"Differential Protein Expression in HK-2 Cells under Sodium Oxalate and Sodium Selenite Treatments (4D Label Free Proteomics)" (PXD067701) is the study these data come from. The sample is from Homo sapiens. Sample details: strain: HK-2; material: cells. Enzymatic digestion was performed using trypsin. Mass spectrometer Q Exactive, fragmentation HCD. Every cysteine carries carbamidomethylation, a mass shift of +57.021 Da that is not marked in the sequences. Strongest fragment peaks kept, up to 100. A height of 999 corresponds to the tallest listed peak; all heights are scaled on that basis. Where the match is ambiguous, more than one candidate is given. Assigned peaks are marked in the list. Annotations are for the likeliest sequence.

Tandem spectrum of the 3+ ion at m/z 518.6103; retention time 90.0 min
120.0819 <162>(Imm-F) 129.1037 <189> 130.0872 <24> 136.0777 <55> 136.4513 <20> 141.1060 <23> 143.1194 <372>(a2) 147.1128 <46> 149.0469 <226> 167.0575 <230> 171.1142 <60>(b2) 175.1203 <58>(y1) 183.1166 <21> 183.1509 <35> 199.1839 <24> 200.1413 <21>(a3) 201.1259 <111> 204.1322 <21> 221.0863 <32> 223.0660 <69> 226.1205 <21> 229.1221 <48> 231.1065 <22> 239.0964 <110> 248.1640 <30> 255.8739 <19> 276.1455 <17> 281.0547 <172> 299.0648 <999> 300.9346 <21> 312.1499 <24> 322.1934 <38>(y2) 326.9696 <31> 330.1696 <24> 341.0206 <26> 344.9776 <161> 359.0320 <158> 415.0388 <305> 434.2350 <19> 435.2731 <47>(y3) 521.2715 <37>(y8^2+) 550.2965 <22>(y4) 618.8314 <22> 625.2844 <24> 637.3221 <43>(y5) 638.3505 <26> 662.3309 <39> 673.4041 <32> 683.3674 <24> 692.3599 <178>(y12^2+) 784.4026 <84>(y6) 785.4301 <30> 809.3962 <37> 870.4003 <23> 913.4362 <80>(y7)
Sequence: GIGGLDKEFSDIFR (0.99)
Modifications: none
Molecular formula: C70H108N18O22
Calculated mass: 1552.7886 Da
Precursor mass error: +13.2 ppm
Source protein: Vesicle-fusing ATPase (NSF, P46459)
Position in protein: 219-232
Organism: Homo sapiens
Neutral mass: 1552.809 Da
Termini: one end was not made by the enzyme